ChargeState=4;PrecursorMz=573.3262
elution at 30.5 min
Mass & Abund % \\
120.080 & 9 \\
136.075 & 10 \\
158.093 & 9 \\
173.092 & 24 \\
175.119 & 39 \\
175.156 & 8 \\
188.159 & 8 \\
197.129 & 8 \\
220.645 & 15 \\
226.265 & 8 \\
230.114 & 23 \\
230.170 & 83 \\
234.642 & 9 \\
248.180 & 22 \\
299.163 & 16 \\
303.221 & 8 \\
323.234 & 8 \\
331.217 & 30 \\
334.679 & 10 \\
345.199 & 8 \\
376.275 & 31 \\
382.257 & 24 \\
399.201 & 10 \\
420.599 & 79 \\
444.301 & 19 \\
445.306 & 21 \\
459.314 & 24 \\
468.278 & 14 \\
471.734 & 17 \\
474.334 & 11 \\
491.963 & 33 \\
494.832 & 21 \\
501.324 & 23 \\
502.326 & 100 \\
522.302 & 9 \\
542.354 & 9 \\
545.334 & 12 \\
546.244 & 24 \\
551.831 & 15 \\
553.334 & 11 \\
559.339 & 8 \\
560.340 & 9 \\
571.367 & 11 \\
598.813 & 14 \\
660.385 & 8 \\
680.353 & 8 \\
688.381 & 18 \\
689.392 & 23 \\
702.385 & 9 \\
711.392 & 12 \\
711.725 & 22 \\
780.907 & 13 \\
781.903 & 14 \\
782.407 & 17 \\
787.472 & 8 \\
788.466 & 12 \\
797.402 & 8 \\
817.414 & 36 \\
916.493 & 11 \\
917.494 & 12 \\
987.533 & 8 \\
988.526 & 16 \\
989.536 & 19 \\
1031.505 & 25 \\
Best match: (tmt)-TLEEDVDDRAPSK(tmt)K(tmt)
Est. probability: 99%
Runners-up: n/a
PTMs: a TMT 6/10/11-plex tag on the N-terminus, a TMT 6/10/11-plex tag on K13 and a TMT 6/10/11-plex tag on K14
Explained intensity: 35%
Protein: Nucleolar GTP-binding protein 2 (GNL2, Q13823)
Observed mass: 2289.276 Da
Identified fragments: 230.170 (intact tag); 420.599 (y(7)+++); 817.414 (b(5)); 491.963 (y(9)+++); 376.275 (y(1)); 331.217 (b(1)); 1031.505 (b(7)); 382.257 (y(6)+++); 459.314 (y(4)++); 494.832 (y(5)++); 444.301 (b(2)); 702.385 (b(4)); 303.221 (a(1))

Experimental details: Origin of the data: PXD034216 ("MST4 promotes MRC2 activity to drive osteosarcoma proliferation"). Organism(s): Homo sapiens. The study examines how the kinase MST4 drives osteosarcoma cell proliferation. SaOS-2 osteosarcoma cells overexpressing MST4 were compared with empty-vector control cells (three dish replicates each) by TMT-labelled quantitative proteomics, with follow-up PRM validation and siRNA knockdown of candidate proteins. Sample details: strain: SaOS-2; material: osteosarcoma cells; tmt mix: MST4 overexpression and empty vector control, three replicates each. For digestion, trypsin was used. Instrument: Orbitrap Fusion, HCD.